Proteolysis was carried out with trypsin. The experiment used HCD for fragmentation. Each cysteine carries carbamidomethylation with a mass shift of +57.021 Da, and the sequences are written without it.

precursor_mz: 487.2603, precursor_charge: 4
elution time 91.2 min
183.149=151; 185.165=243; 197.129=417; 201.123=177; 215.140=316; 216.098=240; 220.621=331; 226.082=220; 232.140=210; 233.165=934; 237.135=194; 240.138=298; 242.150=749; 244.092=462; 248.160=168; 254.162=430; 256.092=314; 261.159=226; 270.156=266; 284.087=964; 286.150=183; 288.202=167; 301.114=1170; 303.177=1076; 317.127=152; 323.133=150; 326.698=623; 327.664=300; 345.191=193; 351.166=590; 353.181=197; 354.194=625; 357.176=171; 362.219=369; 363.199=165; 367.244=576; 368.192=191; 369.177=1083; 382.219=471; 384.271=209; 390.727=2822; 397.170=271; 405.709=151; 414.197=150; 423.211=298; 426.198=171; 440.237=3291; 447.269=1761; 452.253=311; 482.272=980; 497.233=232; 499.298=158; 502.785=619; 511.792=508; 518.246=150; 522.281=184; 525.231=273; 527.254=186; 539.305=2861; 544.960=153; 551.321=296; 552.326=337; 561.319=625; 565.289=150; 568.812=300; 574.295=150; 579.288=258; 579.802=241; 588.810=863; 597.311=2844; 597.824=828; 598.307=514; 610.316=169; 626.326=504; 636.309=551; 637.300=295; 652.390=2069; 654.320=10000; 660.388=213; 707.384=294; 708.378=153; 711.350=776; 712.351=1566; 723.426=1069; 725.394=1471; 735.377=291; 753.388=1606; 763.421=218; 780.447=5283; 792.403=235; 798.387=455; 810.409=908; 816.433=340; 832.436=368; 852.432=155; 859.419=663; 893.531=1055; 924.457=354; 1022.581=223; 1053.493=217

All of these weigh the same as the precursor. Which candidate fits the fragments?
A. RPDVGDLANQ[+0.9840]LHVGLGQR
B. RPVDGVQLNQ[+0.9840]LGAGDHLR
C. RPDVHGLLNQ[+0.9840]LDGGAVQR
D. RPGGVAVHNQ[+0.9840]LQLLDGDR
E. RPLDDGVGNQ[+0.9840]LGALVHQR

Option E, RPLDDGVGNQ[+0.9840]LGALVHQR. A count of matched b and y ions gives 4 for A, 4 for B, 3 for C, 3 for D and 27 for E.

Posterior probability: 98%
Fragment matches: int(NQ[+0.9840]-CO) at 216.098; y3 2+ at 220.621; b2-NH3 at 237.135; int(LGA) at 242.150; int(NQ[+0.9840]) at 244.092; b2 at 254.162; y4 2+ at 270.156; y2-NH3 at 286.150; int(GNQ[+0.9840]) at 301.114; y2 at 303.177; y5 2+ at 326.698; b6 2+ at 327.664; int(NQ[+0.9840]L) at 357.176; y6 2+ at 362.219; b3 at 367.244; b7-H2O 2+ at 368.192; y7 2+ at 390.727; b8 2+ at 405.709; int(GNQ[+0.9840]L) at 414.197; y3-NH3 at 423.211; y3 at 440.237; y8 2+ at 447.269; b4 at 482.272; y9 2+ at 511.792; b10-H2O 2+ at 518.246; y4-NH3 at 522.281; b10 2+ at 527.254; y4 at 539.305; y10 2+ at 568.812; b5-H2O at 579.288; y11-NH3 2+ at 588.810; a6 at 626.326; b6-H2O at 636.309; b6-NH3 at 637.300; y5 at 652.390; b6 at 654.320; y6 at 723.426; a7 at 725.394; b7-H2O at 735.377; b7 at 753.388; y7-NH3 at 763.421; y7 at 780.447; b8-H2O at 792.403; b8 at 810.409; y8 at 893.531; b9 at 924.457; y9 at 1022.581; b10 at 1053.493